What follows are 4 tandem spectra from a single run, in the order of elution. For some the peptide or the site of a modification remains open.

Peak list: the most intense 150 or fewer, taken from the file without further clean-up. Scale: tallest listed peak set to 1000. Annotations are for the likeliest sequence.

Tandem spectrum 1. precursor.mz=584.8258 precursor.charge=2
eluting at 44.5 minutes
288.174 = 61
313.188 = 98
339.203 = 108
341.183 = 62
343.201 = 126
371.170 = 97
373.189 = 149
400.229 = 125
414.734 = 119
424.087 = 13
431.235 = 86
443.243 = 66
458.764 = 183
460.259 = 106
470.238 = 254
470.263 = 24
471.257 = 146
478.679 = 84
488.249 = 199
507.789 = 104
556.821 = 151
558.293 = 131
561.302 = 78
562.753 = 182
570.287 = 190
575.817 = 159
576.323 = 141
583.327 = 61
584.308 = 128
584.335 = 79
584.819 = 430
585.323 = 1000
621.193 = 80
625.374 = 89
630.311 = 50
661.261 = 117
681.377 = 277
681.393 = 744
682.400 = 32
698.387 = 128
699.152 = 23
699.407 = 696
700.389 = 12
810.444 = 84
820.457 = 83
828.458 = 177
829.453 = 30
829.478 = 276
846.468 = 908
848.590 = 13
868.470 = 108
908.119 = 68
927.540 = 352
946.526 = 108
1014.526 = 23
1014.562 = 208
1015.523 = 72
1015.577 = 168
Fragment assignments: 471.257 (y5), 681.393 (y7), 828.458 (y8), 414.734 (y8^2), 927.540 (y9), 1014.562 (y10), 507.789 (y10^2), 341.183 (b4), 488.249 (b5), 698.387 (b7), 810.444 (y8-18), 470.238 (b5-18), 313.188 (a4), 460.259 (a5), 575.817 (precursor-18^2), 584.819 (precursor^2), 576.323 (precursor-18^2 M+1), 682.400 (y7 M+1)
Putative peptide: GPSVFPLAPS[-18.0106]SK
Confidence: speculative
Lower-ranked matches: GPSVFPLAPSS[-18.0106]K (speculative)
The fragments leave the site open.

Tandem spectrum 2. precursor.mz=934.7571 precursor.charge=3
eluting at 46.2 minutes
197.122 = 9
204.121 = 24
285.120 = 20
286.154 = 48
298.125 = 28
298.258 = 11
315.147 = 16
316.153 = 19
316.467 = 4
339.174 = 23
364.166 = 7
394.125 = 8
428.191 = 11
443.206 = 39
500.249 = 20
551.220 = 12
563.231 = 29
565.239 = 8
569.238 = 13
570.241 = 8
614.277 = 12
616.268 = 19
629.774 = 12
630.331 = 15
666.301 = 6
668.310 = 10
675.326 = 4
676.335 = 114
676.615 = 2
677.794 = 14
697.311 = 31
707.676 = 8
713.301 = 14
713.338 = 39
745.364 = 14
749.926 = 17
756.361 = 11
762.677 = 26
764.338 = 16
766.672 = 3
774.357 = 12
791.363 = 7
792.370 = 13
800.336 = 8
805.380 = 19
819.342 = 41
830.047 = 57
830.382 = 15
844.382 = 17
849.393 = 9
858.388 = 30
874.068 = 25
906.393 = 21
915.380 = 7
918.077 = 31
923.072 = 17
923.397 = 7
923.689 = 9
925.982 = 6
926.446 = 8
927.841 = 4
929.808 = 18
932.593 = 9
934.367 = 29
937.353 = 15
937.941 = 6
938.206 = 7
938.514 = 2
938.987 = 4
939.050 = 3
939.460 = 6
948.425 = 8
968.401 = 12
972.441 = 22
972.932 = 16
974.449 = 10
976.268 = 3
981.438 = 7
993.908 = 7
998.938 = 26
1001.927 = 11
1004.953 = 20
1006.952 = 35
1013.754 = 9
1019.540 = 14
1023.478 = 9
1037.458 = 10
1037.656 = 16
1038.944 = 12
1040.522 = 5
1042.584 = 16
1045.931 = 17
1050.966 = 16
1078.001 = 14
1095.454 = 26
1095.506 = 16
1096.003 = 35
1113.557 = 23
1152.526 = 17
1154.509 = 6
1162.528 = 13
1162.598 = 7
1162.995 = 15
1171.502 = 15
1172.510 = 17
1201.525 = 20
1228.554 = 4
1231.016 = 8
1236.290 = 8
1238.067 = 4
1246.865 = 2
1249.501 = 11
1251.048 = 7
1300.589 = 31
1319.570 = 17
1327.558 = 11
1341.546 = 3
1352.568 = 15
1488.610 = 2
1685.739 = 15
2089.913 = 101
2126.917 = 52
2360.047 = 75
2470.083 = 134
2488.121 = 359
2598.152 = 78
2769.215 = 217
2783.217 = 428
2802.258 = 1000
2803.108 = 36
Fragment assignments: none
Putative peptide: unidentified

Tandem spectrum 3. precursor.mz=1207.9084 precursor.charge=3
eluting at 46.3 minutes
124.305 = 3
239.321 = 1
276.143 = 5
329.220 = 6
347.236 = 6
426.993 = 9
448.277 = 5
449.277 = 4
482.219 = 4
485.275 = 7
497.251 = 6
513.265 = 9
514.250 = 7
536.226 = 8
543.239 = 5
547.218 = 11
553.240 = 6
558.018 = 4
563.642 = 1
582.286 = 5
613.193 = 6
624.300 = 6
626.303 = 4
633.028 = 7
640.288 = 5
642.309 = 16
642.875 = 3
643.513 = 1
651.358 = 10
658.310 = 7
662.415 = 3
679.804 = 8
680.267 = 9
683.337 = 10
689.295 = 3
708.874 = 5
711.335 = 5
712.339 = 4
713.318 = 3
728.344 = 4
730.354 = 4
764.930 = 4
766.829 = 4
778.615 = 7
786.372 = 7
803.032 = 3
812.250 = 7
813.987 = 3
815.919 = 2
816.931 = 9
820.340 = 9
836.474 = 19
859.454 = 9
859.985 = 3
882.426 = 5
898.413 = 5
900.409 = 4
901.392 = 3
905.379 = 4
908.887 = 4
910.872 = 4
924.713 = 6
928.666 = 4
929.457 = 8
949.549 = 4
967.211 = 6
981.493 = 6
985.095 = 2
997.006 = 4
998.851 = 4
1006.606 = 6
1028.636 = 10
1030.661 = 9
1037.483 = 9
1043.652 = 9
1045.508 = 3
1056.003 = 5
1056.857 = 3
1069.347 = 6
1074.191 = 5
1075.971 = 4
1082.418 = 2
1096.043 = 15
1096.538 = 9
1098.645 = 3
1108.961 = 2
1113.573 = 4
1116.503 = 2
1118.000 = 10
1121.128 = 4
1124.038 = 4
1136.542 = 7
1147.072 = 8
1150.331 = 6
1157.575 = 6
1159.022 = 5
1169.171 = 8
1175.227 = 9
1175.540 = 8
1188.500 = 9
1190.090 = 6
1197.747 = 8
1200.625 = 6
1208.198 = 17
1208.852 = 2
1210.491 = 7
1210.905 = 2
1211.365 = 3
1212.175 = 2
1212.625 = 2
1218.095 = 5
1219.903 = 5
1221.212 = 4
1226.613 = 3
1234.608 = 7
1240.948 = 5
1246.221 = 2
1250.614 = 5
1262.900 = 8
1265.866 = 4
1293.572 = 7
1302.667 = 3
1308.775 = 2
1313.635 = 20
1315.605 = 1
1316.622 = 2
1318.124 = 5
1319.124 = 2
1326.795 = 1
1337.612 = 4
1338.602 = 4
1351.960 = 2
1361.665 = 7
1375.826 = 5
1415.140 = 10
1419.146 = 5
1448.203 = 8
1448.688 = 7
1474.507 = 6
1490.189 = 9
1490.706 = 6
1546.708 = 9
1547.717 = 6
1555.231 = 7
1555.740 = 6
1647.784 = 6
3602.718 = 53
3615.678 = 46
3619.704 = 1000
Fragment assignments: 448.277 (y4), 662.415 (y6), 836.474 (y8), 949.549 (y9), 815.919 (y15^2), 859.454 (y16^2), 1045.508 (y19^2), 1096.043 (y20^2), 514.250 (b5), 642.309 (b6), 786.372 (b8), 901.392 (b9), 1118.000 (b21^2), 1293.572 (b24^2), 329.220 (y3-18), 1136.542 (y21-18^2), 624.300 (b6-18), 711.335 (b7-18), 1108.961 (b21-18^2), 712.339 (b7-18 M+1), 1096.538 (y20^2 M+1)
Putative peptide: VDN[+0.9840]ALQSGN[+0.9840]SQESVTEQDSKDSTYSLSSTLTLSK
Confidence: speculative
Lower-ranked matches: VDNALQSGN[+0.9840]SQESVTEQDSKDSTYSLSSTLTLSK picked at isotope +1 (speculative); VDNALQ[+0.9840]SGN[+0.9840]SQESVTEQDSKDSTYSLSSTLTLSK (speculative); VDN[+0.9840]ALQSGNSQ[+0.9840]ESVTEQDSKDSTYSLSSTLTLSK (speculative)

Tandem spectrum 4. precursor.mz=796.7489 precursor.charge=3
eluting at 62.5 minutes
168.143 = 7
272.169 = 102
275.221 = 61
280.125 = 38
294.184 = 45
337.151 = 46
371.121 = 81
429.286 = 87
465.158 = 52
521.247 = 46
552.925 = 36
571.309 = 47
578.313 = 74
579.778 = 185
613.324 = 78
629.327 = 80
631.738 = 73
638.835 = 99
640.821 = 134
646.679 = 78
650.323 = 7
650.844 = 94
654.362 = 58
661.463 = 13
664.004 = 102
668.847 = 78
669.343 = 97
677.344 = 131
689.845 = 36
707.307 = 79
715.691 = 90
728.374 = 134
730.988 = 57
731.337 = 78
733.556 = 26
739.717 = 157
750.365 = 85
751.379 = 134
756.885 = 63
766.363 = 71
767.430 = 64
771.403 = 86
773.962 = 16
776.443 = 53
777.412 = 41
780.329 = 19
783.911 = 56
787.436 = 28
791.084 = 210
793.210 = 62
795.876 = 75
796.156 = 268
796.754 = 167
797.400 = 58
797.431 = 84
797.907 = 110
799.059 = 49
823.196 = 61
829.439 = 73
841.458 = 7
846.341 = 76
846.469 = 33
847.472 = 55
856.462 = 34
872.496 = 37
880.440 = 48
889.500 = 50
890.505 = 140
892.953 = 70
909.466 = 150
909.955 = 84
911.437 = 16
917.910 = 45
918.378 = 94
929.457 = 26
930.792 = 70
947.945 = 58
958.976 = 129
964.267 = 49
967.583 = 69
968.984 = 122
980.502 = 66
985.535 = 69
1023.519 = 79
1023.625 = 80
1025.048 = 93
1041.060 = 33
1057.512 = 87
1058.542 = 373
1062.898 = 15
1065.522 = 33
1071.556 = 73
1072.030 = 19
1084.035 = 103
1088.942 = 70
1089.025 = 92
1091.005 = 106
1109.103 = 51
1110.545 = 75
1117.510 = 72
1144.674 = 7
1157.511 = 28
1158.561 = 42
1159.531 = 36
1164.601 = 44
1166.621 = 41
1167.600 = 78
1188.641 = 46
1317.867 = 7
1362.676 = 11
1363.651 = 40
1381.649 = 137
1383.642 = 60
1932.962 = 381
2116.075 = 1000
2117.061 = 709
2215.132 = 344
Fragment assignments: 889.500 (y8), 1166.621 (y10), 829.439 (y14^2), 909.466 (y15^2), 1932.962 (y16), 1023.519 (y17^2), 571.309 (b6), 731.337 (b7), 668.847 (b12^2), 750.365 (b13^2), 892.953 (b16^2), 1057.512 (b19^2), 638.835 (y11-18^2), 791.084 (precursor-17^3), 669.343 (b12^2 M+1)
Putative peptide: TAVALDC[+57.0215]ILHQNYLN[+0.9840]GLTN[+0.9840]KK
Confidence: speculative

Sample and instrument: Digest: trypsin. Instrument used: Q Exactive.